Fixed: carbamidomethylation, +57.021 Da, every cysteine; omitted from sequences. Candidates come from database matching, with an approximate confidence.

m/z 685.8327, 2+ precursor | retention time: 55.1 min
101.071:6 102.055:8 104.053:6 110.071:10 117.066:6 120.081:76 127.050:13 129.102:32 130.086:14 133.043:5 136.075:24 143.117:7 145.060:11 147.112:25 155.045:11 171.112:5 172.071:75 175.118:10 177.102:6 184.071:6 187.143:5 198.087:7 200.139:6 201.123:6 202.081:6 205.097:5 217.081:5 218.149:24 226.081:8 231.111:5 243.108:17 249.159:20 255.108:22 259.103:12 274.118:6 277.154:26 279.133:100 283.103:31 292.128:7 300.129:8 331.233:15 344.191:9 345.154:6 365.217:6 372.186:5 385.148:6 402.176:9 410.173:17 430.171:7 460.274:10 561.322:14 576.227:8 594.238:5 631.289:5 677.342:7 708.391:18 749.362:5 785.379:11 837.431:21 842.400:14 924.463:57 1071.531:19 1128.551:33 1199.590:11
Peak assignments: 147.112 [y1]; 218.149 [y2]; 331.233 [y3]; 460.274 [y4]; 561.322 [y5]; 708.391 [y6]; 837.431 [y7]; 924.463 [y8]; 1071.531 [y9]; 1128.551 [y10]; 1199.590 [y11]; 172.071 [b2]; 243.108 [b3]; 300.129 [b4]; 129.102 [y1-H2O]; 130.086 [y1-NH3]; 200.139 [y2-H2O]; 201.123 [y2-NH3]; 155.045 [b2-NH3]; 226.081 [b3-NH3]; 283.103 [b4-NH3]; 430.171 [b5-NH3]; 177.102 [int. GF-CO]; 205.097 [int. GF]; 217.081 [int. SE]; 274.118 [int. GFS-H2O]; 292.128 [int. GFS]; 102.055 [immonium E]; 120.081 [immonium F]
Best hit: GNAGFSEFTELAK
Chance of being right: 99%
Molecular formula: C61H91N15O21; Bond coverage: 11 of 12; Precursor neutral mass: 1369.651 Da; Order not fixed by the main ion series: G1-N2

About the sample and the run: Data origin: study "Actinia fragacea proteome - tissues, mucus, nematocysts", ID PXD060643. Sample source (organism): Actinia fragacea. The sample was digested using trypsin. Spectra were acquired on Q Exactive HF.